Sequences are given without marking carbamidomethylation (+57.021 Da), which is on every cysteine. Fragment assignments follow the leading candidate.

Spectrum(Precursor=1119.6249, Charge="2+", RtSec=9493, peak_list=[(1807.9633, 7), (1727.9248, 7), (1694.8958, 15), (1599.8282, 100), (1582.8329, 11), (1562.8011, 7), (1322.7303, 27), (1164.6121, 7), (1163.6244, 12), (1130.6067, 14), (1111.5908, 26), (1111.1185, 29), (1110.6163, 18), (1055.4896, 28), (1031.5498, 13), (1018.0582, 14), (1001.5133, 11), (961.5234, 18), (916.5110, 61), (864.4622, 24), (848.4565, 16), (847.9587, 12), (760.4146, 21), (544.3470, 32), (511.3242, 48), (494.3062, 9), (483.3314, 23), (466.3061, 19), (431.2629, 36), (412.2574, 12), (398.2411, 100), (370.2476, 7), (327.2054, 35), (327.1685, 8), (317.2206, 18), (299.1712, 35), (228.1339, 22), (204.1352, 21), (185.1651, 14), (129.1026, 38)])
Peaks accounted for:
y2: 204.14
y3: 317.22
y4: 431.26
y5: 544.35
y7: 760.41
y9: 916.51
y10: 1031.55
y11: 1130.61
y15: 1599.83
y16: 1727.92
y16^2+: 864.46
b3: 327.21
b4: 398.24
b5: 511.32
b12: 1322.73
b16: 1694.90
b16^2+: 847.96
b17: 1807.96
b18^2+: 961.52
b19^2+: 1018.06
y1-H2O: 129.10
b5-NH3: 494.31
a2: 185.17
a4: 370.25
a5: 483.33
precursor-H2O^2+: 1110.62
precursor-NH3^2+: 1111.12
internal LN: 228.13
internal LNA: 299.17
internal LNAL: 412.26
b16^2+ 13C: 848.46
Matches:
  VLNALKPEKDVDGVTDINLGK (99%)
PTMs: none | Formula: C98H168N26O33 | Precursor mass error: +3.8 ppm | Share of listed intensity explained: 87% | Bond coverage: 12 of 20 | Protein's organism: Homo sapiens | Neutral mass: 2237.235 Da

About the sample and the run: The analysed material came from Homo sapiens. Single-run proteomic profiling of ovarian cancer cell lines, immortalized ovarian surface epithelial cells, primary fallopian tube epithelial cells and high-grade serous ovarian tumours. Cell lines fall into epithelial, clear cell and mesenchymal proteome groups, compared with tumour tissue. Conditions of this sample: material: cell line; strain: PEO1. Digestion of the proteins employed trypsin. These are HCD spectra.